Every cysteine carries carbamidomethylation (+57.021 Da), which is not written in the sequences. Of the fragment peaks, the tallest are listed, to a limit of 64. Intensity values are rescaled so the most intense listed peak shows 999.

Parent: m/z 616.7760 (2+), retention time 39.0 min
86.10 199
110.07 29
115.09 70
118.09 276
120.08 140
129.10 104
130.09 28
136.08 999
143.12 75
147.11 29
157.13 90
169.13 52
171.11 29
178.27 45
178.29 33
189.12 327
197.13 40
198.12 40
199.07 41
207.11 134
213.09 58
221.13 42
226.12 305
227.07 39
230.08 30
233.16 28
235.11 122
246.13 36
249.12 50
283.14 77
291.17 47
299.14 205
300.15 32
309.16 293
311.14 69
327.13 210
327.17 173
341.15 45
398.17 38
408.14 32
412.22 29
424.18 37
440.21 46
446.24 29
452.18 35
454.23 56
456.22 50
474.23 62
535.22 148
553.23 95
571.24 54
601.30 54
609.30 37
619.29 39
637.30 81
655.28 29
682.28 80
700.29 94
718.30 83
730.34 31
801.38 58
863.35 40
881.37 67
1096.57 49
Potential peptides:
1) EDPQTFYYAV | 99%
Mods: none
Calculated monoisotopic mass: 1231.5397 Da
Bond coverage: 5 of 9
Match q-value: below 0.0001
Fragment ions: 118.09 is y1; 120.08 is imm F; 136.08 is imm Y; 171.11 is y2-H2O; 189.12 is y2; 227.07 is b2-H2O; 309.16 is PQT-H2O internal; 327.17 is PQT internal; 341.15 is DPQ internal; 398.17 is YYA internal; 452.18 is b4-H2O; 474.23 is PQTF internal; 553.23 is b5-H2O; 571.24 is b5; 637.30 is PQTFY internal; 700.29 is b6-H2O; 718.30 is b6; 863.35 is b7-H2O; 881.37 is b7

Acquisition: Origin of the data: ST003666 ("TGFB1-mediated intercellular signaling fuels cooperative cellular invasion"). The sample material stems from Homo sapiens. Conditions of this sample: material: conditioned medium; strain: follower subpopulation. The peptides come from proteins digested with trypsin. The instrument in this experiment was Thermo Orbitrap Fusion Lumos Tribrid; ions were fragmented by HCD.